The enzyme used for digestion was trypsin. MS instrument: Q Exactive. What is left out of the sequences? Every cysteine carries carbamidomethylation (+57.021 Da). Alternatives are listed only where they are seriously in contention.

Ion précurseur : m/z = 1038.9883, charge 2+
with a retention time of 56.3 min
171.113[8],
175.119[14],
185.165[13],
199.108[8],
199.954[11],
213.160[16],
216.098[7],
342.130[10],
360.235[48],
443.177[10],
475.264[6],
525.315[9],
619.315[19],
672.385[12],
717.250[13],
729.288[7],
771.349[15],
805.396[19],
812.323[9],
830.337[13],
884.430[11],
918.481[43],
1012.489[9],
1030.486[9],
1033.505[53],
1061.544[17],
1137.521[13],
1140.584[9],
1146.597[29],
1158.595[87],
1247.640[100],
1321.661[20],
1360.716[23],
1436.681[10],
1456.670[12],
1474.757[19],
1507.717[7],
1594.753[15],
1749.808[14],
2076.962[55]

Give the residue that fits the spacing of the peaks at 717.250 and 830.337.
The spacing comes out at 113.087. That corresponds to leucine or isoleucine (L/I), residue mass 113.084.

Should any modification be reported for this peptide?
Yes. To be listed: deamidation on N15.

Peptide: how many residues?
It contains 18 residues.

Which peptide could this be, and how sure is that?
TPEDCNITIDLWSGN(deam)GKR (99%)

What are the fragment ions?
1247.640 [y11], 2076.962 [precursor], 1033.505 [y9], 360.235 [y3], 918.481 [y8], 1146.597 [y10], 1360.716 [y12], 805.396 [y7], 619.315 [y6], 1474.757 [y13], 175.119 [y1], 1749.808 [y15], 717.250 [b6], 830.337 [b7], 443.177 [b4], 342.130 [int. PED], 812.323 [b7-H2O], 199.108 [b2], 171.113 [a2], 729.288 [int. PEDCNI], 475.264 [y4]

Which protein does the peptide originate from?
L-ascorbate 6-phosphate lactonase (ulaG, A0A0B7GSZ2, Treponema phagedenis), residues 52 to 69.

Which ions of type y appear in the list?
y1, y3, y4, y6, y7, y8, y9, y10, y11, y12, y13 and y15.

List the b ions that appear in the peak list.
b2, b4, b6 and b7.

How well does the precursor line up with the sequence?
m/z calculated: 1038.9864. Resulting error: +1.8 ppm.